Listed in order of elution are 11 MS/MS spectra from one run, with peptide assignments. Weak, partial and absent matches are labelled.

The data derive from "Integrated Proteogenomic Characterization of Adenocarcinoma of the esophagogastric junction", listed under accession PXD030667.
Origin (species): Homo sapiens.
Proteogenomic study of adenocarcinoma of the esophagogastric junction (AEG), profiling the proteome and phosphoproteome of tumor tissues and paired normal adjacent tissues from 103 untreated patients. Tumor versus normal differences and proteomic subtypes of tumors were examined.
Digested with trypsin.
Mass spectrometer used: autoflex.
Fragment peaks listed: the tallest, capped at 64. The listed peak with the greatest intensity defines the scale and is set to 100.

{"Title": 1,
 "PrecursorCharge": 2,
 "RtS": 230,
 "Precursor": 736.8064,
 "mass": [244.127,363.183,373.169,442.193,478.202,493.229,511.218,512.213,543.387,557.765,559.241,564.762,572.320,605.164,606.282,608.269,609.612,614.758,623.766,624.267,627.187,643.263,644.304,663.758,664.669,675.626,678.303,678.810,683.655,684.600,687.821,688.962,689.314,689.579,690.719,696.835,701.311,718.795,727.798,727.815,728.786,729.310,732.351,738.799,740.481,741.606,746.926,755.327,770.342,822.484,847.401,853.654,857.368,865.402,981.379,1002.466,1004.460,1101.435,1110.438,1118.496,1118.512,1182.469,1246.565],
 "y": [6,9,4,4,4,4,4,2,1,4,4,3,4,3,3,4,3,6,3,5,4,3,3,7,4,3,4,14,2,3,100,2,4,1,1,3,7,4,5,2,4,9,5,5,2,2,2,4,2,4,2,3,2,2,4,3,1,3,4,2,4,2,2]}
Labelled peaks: 363.183 is y3 +TDK, 373.169 is b3 +KED, 627.187 is b5 +S[Phospho]S, 981.379 is b8 +PKE, 1110.438 is b9 +E, 663.758 is b11(2+) +TD, 244.127 is y2-18, 732.351 is y6-17, 1002.466 is y9-98, 559.241 is y10-98(2+), 1246.565 is y11-98, 623.766 is y11-98(2+), 442.193 is b4-98, 614.758 is b11-98(2+), 687.821 is precursor-98(2+), 727.798 is precursor-18(2+)
Candidate peptides:
1. KEDS[Phospho]SPKEETDK, probability 0.60
2. KEDSS[Phospho]PKEETDK, probability 0.40
Positional isomers that this scan does not fully resolve.
Organism: Homo sapiens
Precursor neutral mass: 1471.598 Da

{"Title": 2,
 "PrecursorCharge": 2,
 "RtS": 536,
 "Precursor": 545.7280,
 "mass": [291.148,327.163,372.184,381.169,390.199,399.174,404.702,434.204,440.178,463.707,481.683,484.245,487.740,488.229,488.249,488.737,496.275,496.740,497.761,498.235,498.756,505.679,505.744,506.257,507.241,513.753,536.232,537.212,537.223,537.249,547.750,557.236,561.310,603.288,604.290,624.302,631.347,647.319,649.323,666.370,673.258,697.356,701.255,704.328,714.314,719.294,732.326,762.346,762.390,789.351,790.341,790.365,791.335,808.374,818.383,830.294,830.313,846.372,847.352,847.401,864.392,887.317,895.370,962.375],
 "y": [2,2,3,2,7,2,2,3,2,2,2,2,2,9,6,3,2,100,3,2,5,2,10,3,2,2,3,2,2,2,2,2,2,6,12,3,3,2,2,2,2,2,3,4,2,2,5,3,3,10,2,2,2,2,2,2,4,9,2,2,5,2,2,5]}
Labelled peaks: 390.199 is y4, 701.255 is b5, 830.313 is b6 +E, 887.317 is b7 +G, 372.184 is y4-18, 603.288 is b5-98, 732.326 is b6-98, 789.351 is b7-98, 846.372 is b8-98, 496.740 is precursor-98(2+), 537.223 is precursor-17(2+)
Candidate peptides:
1. RVYS[Phospho]DEGGK, probability 0.85
2. other, probability 0.15
Modified residues: phosphorylation on S4
Precursor error: -7.1 ppm
Organism: Homo sapiens
Precursor neutral mass: 1089.441 Da
Order not fixed by the main ion series: R1-D5, G8-K9

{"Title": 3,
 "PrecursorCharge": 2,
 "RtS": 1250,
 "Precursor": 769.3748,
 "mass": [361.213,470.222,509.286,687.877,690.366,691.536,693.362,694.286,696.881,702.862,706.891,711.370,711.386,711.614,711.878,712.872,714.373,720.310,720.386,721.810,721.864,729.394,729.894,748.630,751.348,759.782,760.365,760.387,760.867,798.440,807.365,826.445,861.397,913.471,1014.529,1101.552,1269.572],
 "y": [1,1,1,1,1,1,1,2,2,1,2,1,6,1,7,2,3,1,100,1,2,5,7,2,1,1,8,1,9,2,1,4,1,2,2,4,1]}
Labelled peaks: 361.213 is y3 +SVR, 826.445 is y8, 913.471 is y9 +S, 1014.529 is y10 +T, 1101.552 is y11 +S, 694.286 is b6-18, 807.365 is b7-18, 798.440 is b8-98, 720.386 is precursor-98(2+), 760.365 is precursor-18(2+), 760.867 is precursor-17(2+)
Candidate peptides:
1. RLS[Phospho]STSLASGHSVR, probability 0.85
2. RLSS[Phospho]TSLASGHSVR, probability 0.05
Positional isomers that this scan does not fully resolve.
Modified residues: phosphorylation on S3
Precursor error: -3.8 ppm
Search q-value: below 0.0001
Organism: Homo sapiens
Precursor neutral mass: 1536.735 Da
Order not fixed by the main ion series: R1-S3, L7-H11, S12-R14

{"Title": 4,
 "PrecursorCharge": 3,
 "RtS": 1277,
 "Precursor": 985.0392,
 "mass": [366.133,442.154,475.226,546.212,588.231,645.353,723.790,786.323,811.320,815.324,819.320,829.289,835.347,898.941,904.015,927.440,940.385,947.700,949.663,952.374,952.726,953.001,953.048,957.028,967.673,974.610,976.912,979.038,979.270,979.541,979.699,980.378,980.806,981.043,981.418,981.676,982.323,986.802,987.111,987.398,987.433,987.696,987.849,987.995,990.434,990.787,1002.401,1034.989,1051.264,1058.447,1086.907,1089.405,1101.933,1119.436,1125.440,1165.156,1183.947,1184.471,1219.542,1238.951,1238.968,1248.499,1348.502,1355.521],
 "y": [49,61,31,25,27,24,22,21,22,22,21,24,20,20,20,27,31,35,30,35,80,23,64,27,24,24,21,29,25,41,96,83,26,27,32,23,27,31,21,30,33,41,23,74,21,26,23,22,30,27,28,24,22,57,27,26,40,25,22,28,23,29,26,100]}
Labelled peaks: 1355.521 is y24(2+), 904.015 is y24(3+), 588.231 is b5, 1184.471 is y11-98, 1238.968 is y22-17(2+), 442.154 is b4-18, 952.374 is precursor-98(3+), 979.038 is precursor-18(3+)
Candidate peptides:
1. DQSEQETSDADQHVTSNAS[Phospho]DSESSYR, probability 0.25
2. DQSEQETSDADQHVTSNASDS[Phospho]ESSYR, probability 0.15
3. DQSEQETSDADQHVTS[Phospho]NASDSESSYR, probability 0.05
4. DQSEQETSDADQHVTSNASDSES[Phospho]SYR, probability 0.05
5. other, probability 0.50
Positional isomers that this scan does not fully resolve.
Precursor neutral mass: 2952.096 Da

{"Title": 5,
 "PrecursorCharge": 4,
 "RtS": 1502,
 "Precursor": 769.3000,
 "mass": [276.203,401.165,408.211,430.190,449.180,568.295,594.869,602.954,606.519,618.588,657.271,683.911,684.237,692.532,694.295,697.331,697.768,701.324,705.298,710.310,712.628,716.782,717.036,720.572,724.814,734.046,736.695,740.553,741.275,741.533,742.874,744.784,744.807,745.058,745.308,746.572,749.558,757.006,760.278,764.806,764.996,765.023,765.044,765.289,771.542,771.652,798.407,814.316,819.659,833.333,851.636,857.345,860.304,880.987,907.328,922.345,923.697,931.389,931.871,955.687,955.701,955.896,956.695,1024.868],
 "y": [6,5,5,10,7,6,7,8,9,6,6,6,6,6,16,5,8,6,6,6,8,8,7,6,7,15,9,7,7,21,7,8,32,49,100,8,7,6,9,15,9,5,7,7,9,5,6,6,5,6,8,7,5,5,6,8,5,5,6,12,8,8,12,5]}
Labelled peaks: 408.211 is y4, 741.275 is y12(2+), 594.869 is y15(3+) +DAD, 1024.868 is y17(2+) +HE, 851.636 is y21(3+), 694.295 is b18(3+), 907.328 is y16-98(2+), 744.807 is precursor-98(4+), 764.806 is precursor-18(4+), 765.044 is precursor-17(4+), 745.058 is precursor-98(4+) isotope, 745.308 is precursor-98(4+) 2nd isotope, 765.289 is precursor-17(4+) isotope
Candidate peptides:
1. LPSHSFEIDHEDADKDEDTT[Phospho]S[Phospho]HSSSK, probability 0.15
2. LPSHSFEIDHEDADKDEDT[Phospho]TS[Phospho]HSSSK, probability 0.10
3. LPSHSFEIDHEDADKDEDT[Phospho]T[Phospho]SHSSSK, probability 0.05
4. LPS[Phospho]HS[Phospho]FEIDHEDADKDEDTTSHSSSK, probability 0.05
5. other, probability 0.65
Positional isomers that this scan does not fully resolve.
Precursor neutral mass: 3073.171 Da

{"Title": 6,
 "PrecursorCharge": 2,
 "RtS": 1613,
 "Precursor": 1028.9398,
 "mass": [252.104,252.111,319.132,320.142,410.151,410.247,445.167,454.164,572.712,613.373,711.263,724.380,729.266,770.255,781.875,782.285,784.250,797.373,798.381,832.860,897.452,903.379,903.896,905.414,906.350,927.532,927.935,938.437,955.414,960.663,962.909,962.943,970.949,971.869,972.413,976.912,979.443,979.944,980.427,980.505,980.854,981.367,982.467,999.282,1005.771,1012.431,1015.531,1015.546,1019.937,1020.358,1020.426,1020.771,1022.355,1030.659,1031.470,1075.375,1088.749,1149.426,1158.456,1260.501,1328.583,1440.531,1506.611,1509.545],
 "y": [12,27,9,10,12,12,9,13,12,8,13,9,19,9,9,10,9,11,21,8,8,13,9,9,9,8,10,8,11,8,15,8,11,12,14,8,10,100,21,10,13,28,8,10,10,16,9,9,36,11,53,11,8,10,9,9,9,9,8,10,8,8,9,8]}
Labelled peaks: 797.373 is y7, 1328.583 is y12, 903.379 is y17(2+), 252.111 is b2 +NH, 454.164 is b4 +SD, 729.266 is b7 +SST, 1260.501 is b12, 962.909 is y18-18(2+), 711.263 is b7-18, 979.944 is precursor-98(2+), 1019.937 is precursor-18(2+), 1020.426 is precursor-17(2+)
Candidate peptides:
1. NHSDSSTSESEVSSVS[Phospho]PLK, probability 0.60
2. NHSDSSTSESEVSS[Phospho]VSPLK, probability 0.20
3. NHSDSSTSESEVS[Phospho]SVSPLK, probability 0.10
Positional isomers that this scan does not fully resolve.
Organism: Homo sapiens
Precursor neutral mass: 2055.865 Da

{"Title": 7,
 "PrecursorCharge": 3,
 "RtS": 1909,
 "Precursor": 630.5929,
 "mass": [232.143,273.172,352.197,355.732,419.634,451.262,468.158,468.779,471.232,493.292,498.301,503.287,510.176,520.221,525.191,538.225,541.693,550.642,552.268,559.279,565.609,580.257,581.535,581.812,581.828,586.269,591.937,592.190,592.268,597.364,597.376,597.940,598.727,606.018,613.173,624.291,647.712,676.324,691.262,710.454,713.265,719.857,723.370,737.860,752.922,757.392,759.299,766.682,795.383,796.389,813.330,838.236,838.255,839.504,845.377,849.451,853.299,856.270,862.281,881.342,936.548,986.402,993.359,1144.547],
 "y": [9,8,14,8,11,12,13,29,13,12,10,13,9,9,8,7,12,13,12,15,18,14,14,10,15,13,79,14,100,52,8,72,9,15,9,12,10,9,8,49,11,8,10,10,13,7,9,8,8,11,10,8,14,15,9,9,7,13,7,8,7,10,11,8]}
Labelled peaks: 498.301 is y4, 597.376 is y5 +V, 710.454 is y6 +L, 355.732 is y6(2+), 839.504 is y7 +E, 936.548 is y8 +P, 468.779 is y8(2+), 552.268 is y9(2+) +S[Phospho], 503.287 is y9-98(2+), 737.860 is y13-98(2+), 795.383 is y14-98(2+), 856.270 is b8-98, 541.693 is b10-98(2+), 597.940 is precursor-98(3+), 352.197 is internal THL, 451.262 is internal LVTH
Candidate peptides:
1. SDDS[Phospho]KSSS[Phospho]PELVTHLK, probability 0.35
2. SDDSKS[Phospho]SS[Phospho]PELVTHLK, probability 0.25
3. SDDSKSS[Phospho]S[Phospho]PELVTHLK, probability 0.25
Positional isomers that this scan does not fully resolve.
Organism: Homo sapiens
Precursor neutral mass: 1888.757 Da

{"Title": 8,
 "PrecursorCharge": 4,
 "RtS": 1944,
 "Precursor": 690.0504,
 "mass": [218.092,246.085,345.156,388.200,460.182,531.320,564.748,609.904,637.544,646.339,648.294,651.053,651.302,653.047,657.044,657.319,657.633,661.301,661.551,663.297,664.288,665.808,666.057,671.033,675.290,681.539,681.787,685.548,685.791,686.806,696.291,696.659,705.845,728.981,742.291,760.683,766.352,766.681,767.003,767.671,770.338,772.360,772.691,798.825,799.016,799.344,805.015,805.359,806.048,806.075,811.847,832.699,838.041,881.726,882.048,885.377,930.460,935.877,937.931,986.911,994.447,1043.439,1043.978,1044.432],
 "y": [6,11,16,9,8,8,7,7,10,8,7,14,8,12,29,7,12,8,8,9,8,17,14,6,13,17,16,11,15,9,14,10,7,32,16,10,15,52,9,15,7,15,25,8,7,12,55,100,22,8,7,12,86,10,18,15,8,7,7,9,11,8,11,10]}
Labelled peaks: 531.320 is y4, 388.200 is y6(2+) +ED, 742.291 is y12(2+), 798.825 is y13(2+) +L, 935.877 is y15(2+) +HH, 1043.439 is y17(2+) +NT, 728.981 is y18(3+) +V, 766.681 is y19(3+) +L, 805.015 is y20(3+) +D, 838.041 is y21(3+) +V, 881.726 is y22(3+) +M, 345.156 is b3 +NMV, 460.182 is b4 +D, 994.447 is y17-98(2+), 1043.978 is y18-98(2+), 218.092 is a2, 685.548 is precursor-18(4+), 685.791 is precursor-17(4+)
Candidate peptides:
1. NMVDLVNTHHLHSS[Phospho]SDDEDDRLK, probability 0.35
2. NMVDLVNTHHLHS[Phospho]SSDDEDDRLK, probability 0.30
3. NMVDLVNTHHLHSSS[Phospho]DDEDDRLK, probability 0.30
Positional isomers that this scan does not fully resolve.
Organism: Homo sapiens
Precursor neutral mass: 2756.172 Da

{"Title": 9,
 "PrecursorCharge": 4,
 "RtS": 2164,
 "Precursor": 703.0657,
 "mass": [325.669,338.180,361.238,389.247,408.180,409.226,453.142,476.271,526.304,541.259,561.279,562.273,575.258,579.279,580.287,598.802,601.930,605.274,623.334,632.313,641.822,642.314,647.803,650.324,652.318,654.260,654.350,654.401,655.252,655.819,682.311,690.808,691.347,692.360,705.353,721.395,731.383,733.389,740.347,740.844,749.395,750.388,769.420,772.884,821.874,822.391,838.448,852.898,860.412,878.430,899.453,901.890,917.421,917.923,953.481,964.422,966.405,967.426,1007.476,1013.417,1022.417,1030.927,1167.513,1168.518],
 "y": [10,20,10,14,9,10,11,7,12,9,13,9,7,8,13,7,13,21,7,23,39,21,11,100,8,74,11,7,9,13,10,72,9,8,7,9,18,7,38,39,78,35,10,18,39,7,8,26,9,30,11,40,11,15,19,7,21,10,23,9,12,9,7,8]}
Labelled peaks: 389.247 is y3 +TIR, 526.304 is y4 +H, 654.401 is y5 +K, 769.420 is y6 +D, 690.808 is y11(2+), 740.347 is y12(2+) +V, 821.874 is y13(2+) +Y, 901.890 is y14(2+) +C[Carbamidomethyl], 966.405 is y15(2+) +E, 1030.927 is y16(2+) +E, 338.180 is b3 +VHT, 579.279 is b6 +PSG, 650.324 is b7 +A, 325.669 is b7(2+), 749.395 is b8 +V, 878.430 is b9 +E, 1007.476 is b10 +E, 1167.513 is b11 +C[Carbamidomethyl], 838.448 is y7-98, 953.481 is y8-98, 641.822 is y11-98(2+), 682.311 is y11-17(2+), 691.347 is y12-98(2+), 772.884 is y13-98(2+), 852.898 is y14-98(2+), 917.421 is y15-98(2+), 1022.417 is y16-17(2+), 561.279 is b6-18, 632.313 is b7-18, 731.383 is b8-18, 860.412 is b9-18, 575.258 is b11-18(2+), 721.395 is a8, 453.142 is internal EC[Carbamidomethyl]Y, 541.259 is internal PSGAVE, 740.844 is y12(2+) isotope, 917.923 is y15-98(2+) isotope, 1168.518 is b11 isotope
Candidate peptides:
1. VHTPSGAVEEC[Carbamidomethyl]YVSELDS[Phospho]DKHTIR, probability 0.90
2. VHTPSGAVEEC[Carbamidomethyl]YVS[Phospho]ELDSDKHTIR, probability 0.10
Positional isomers that this scan does not fully resolve.
Modified residues: carbamidomethylation on C11 and phosphorylation on S18
Precursor error: -3.2 ppm
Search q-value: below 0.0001
Organism: Homo sapiens
Precursor neutral mass: 2808.234 Da
Order not fixed by the main ion series: V1-T3, P4-G6, S14-S18, T22-R24

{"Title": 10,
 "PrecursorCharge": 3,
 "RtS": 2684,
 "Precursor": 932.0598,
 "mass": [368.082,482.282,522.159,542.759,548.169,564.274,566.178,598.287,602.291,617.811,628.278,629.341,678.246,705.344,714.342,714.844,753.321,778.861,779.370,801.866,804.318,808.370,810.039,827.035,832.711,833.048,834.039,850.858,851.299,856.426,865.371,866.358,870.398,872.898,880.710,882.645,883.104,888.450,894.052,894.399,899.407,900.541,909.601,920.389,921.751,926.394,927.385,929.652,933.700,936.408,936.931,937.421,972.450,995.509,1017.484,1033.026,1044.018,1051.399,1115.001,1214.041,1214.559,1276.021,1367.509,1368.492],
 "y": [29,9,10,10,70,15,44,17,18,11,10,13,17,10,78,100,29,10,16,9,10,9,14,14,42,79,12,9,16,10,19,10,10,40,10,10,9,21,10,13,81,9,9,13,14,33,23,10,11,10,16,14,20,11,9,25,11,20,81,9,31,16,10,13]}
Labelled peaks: 482.282 is y4, 629.341 is y5 +F, 888.450 is y8 +GAM, 1017.484 is y9 +E, 714.342 is y14(2+), 778.861 is y15(2+) +E, 872.898 is y17(2+) +GM, 936.931 is y18(2+) +Q, 972.450 is y19(2+) +A, 1115.001 is y22(2+) +PGM, 1214.041 is y24(2+) +PT, 865.371 is y25(3+) +S[Phospho], 368.082 is b3 +AES[Phospho], 566.178 is b5 +PT, 851.299 is b8 +PGM, 1367.509 is b13, 564.274 is y10-18(2+), 705.344 is y14-18(2+), 548.169 is b5-18, 753.321 is b8-98, 899.407 is precursor-98(3+), 926.394 is precursor-17(3+), 714.844 is y14(2+) isotope
Candidate peptides:
1. AES[Phospho]PTPGMAQGMEPGAGQEGAMFVHAR, probability 0.85
2. other, probability 0.15
Modified residues: phosphorylation on S3
Precursor error: -4.8 ppm
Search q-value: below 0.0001
Organism: Homo sapiens
Precursor neutral mass: 2793.158 Da
Order not fixed by the main ion series: A1-E2, P4-T5, P6-M8, G11-M12, P14-Q18, G20-M22, V24-R27

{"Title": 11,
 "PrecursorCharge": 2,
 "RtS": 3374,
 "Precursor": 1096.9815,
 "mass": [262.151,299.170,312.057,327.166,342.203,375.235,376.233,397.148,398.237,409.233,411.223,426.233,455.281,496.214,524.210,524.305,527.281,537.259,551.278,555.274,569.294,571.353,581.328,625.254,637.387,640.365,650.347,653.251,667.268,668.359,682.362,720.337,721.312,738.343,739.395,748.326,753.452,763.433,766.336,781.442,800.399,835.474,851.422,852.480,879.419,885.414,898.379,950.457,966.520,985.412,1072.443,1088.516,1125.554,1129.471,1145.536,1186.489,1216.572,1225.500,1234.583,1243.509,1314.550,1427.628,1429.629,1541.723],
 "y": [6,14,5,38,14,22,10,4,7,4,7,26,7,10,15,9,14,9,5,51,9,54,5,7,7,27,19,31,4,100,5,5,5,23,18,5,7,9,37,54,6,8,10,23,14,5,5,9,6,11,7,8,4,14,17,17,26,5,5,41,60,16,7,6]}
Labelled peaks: 262.151 is y2 +SR, 375.235 is y3 +L, 571.353 is y5 +PV, 738.343 is y6 +S[Phospho], 898.379 is y7 +C[Carbamidomethyl], 985.412 is y8 +S, 1072.443 is y9 +S, 1129.471 is y10 +G, 1186.489 is y11 +G, 1243.509 is y12 +G, 1314.550 is y13 +A, 1427.628 is y14 +I, 312.057 is b3 +S[Phospho]GS, 524.210 is b5 +IV, 653.251 is b6 +E, 766.336 is b7 +L, 879.419 is b8 +I, 950.457 is b9 +A, 720.337 is y6-18, 800.399 is y7-98, 1088.516 is y11-98, 1145.536 is y12-98, 1225.500 is y12-18, 1216.572 is y13-98, 327.166 is b4-98, 426.233 is b5-98, 555.274 is b6-98, 668.359 is b7-98, 748.326 is b7-18, 781.442 is b8-98, 852.480 is b9-98, 966.520 is b11-98, 496.214 is a5, 625.254 is a6, 851.422 is a8, 299.170 is internal IAGG, 342.203 is internal IVE, 455.281 is internal IVEL
Candidate peptides:
1. S[Phospho]GSIVELIAGGGSSC[Carbamidomethyl]S[Phospho]PVLSR, probability 0.70
2. SGS[Phospho]IVELIAGGGSSC[Carbamidomethyl]S[Phospho]PVLSR, probability 0.30
Positional isomers that this scan does not fully resolve.
Organism: Homo sapiens
Precursor neutral mass: 2191.948 Da